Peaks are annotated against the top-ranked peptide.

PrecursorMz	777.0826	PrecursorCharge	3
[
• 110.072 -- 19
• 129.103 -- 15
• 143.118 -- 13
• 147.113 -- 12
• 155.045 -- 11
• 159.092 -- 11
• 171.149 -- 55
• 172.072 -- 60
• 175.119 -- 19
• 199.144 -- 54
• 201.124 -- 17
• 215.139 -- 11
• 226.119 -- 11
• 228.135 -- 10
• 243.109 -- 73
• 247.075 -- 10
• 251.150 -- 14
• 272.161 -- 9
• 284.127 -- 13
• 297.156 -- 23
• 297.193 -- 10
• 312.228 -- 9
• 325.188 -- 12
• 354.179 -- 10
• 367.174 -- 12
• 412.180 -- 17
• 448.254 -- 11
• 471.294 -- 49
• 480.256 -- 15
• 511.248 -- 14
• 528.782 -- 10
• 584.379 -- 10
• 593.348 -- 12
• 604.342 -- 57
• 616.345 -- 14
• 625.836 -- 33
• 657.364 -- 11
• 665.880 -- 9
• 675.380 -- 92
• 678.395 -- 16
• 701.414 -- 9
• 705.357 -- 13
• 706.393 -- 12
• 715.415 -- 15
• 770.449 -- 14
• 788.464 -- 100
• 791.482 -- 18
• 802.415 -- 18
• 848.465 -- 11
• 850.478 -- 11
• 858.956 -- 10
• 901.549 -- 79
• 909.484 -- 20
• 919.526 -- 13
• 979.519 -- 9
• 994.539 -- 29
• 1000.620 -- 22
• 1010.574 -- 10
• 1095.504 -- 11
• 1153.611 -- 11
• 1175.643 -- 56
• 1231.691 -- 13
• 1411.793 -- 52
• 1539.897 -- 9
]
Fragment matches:
147.113: y1
471.294: y5
584.379: y6
850.478: y8
979.519: y9
1175.643: y11
802.415: y15^2
858.956: y16^2
909.484: y17^2
994.539: y19^2
172.072: b2
243.109: b3
129.103: y1-H2O
155.045: b2-NH3
226.119: int(PAG)
228.135: int(AVG)
272.161: int(GLT)
325.188: int(PAGV)
705.357: int(PVEHEL)
110.072: imm H
Proposed peptide: GNAVGLTLGFSHPVEHELPAGVK (very high)
Modified residues: none; Theoretical neutral mass: 2328.2226 Da; Precursor error: +1.4 ppm; Share of listed intensity explained: 32%; Bonds covered: 12 of 22; Protein: Large ribosomal subunit protein uL6 (rplF, Q9KNZ9); Taxon: Vibrio cholerae; Neutral mass: 2328.226 Da; Order taken from the database: G1-N2, G5-L6, G9-H12, P13-V14, H16-E17, P19-V22
Probably co-isolated: VVITQHLKPGEQVIIAGVSSVR (3+, m/z 777.46): y1 175.119, b2 199.144, b3 312.228, y4 448.254, y6 604.342, y7 675.380, b6 678.395, y8 788.464, b7 791.482, y9 901.549, y10 1000.620, y14 1411.793, y15 1539.897

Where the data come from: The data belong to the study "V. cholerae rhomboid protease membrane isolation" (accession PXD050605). The sample is from Vibrio cholerae O1 biovar El Tor str. N16961. Experimental condition: strain: N16961; material: membrane fraction; fraction: gel band 10. Protein digestion was performed with trypsin. Measured on Orbitrap Fusion Lumos.